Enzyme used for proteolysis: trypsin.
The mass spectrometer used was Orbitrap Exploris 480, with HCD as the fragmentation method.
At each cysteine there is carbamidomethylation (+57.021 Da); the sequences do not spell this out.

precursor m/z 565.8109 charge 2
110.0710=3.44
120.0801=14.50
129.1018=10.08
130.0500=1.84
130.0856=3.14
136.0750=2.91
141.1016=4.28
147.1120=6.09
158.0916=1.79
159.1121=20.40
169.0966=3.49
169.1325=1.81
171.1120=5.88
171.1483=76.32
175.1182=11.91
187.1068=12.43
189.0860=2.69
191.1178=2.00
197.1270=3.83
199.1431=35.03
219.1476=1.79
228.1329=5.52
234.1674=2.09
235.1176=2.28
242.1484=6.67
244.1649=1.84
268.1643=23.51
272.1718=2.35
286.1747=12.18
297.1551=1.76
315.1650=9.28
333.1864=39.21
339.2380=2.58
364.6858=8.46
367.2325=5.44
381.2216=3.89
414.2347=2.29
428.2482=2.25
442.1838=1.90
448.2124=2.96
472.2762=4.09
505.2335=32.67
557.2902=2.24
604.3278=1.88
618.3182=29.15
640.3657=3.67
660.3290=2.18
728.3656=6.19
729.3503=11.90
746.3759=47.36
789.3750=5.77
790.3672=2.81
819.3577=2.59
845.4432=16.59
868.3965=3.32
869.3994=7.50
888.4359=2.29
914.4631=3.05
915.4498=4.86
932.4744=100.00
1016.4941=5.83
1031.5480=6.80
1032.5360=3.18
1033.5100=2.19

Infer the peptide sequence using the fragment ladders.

For the precursor at m/z 565.8109 in charge state 2+, the neutral mass is 1129.607 Da.

y series, C-terminal end first, starting from the mass of water plus a proton (19.018):
y1 175.1182: +156.1004 = R
y3 333.1864: +158.0682 = a gap that fits A + S, or G + T (order open)
y4 448.2124: +115.0260 = D
y5 505.2335: +57.0211 = G
y6 618.3182: +113.0847 = L/I
y7 746.3759: +128.0577 = Q
y8 845.4432: +99.0673 = V
y9 932.4744: +87.0312 = S
y10 1031.5480: +99.0736 = V
Whole peptide (MH+) minus the last y ion: 99.07 = V

b series, read from the N-terminus, beginning at a proton (1.007):
b2 199.1431: +198.1358 = a mass that would fit V + V
b3 286.1747: +87.0316 = S

Sequence with mass gaps: VVSVQLGD<gap 158.0682>R. I and L are not distinguished.

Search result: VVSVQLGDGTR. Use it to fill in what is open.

158.0682 Da is GT, whose residues add up to 158.069.
Calculated mass 1129.609 Da; observed 1129.607 Da.

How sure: high, 99%
Annotated peaks: 175.1182 is y1; 333.1864 is y3; 448.2124 is y4; 505.2335 is y5; 618.3182 is y6; 746.3759 is y7; 845.4432 is y8; 932.4744 is y9; 1031.5480 is y10; 199.1431 is b2; 286.1747 is b3; 158.0916 is y1-NH3; 728.3656 is y7-H2O; 729.3503 is y7-NH3; 364.6858 is y7-H2O²⁺; 914.4631 is y9-H2O; 915.4498 is y9-NH3; 268.1643 is b3-H2O; 367.2325 is b4-H2O; 171.1483 is a2; 557.2902 is p-NH3²⁺; 159.1121 is int VS-CO; 169.0966 is int VS-H2O; 187.1068 is int VS; 228.1329 is int VQ; 297.1551 is int SVQ-H2O; 315.1650 is int SVQ; 414.2347 is int VSVQ; 428.2482 is int SVQL
Probable second peptide in the scan: IGAVEEELNR (2+), giving 171.1120 is b2; 242.1484 is b3; 660.3290 is y5; 789.3750 is y6; 888.4359 is y7; 1016.4941 is y9